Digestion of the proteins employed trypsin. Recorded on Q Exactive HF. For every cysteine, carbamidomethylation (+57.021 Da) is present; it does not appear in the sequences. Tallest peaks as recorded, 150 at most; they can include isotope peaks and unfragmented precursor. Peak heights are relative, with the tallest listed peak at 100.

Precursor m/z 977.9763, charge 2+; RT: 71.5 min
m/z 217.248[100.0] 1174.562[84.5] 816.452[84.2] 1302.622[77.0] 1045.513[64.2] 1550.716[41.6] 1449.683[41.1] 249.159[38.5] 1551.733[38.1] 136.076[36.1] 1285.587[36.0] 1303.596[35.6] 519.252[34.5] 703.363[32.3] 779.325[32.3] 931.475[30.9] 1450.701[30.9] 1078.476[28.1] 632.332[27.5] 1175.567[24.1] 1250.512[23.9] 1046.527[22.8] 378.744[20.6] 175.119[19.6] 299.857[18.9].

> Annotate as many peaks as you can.
136.076 imm Y, 175.119 y1, 249.159 a2, 519.252 y4, 632.332 y5, 703.363 y6, 816.452 y7, 931.475 y8, 1045.513 y9, 1174.562 y10, 1175.567 y10 iso1, 1285.587 y11-17, 1302.622 y11, 1449.683 y12, 1550.716 y13

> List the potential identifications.
LYQTFQENDLALTNER - near certain, 99%

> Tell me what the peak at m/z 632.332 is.
The signal at m/z 632.332 corresponds to y5, namely the last 5 residues (LTNER), charge 1+.

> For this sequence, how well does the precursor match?
Theory gives m/z 977.9789; the error is then -2.6 ppm.

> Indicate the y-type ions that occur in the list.
y1, y4, y5, y6, y7, y8, y9, y10, y11, y12 and y13.